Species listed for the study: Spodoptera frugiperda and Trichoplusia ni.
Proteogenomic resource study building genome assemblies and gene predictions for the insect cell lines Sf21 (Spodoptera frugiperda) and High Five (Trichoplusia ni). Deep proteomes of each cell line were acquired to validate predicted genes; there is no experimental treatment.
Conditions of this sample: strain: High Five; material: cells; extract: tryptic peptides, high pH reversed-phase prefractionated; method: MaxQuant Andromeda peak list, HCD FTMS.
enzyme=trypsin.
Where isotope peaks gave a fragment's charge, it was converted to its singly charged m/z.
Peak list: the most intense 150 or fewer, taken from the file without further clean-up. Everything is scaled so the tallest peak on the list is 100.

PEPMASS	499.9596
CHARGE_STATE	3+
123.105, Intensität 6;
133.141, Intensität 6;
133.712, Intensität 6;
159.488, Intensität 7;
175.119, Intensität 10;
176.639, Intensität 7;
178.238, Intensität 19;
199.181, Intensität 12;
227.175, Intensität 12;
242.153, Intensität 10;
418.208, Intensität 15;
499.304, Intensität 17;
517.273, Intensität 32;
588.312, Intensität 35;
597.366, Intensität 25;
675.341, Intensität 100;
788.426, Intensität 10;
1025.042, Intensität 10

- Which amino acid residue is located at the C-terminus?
  Arginine (R)

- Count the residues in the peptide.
  Number of residues: 13.

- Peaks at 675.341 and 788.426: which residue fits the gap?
  The two peaks differ by 113.085; this matches leucine or isoleucine (L/I), residue mass 113.084.

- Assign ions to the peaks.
  175.119 [y1], 418.208 [y3], 517.273 [y4], 588.312 [y5], 675.341 [y6], 788.426 [y7], 227.175 [b2], 597.366 [b5], 199.181 [a2]

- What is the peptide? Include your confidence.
  LLLQELLSAVNER
Assignment confidence: confident
Close rivals: none

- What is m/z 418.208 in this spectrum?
  m/z 418.208 is due to y3, that is, the last 3 residues (NER), charge 1+.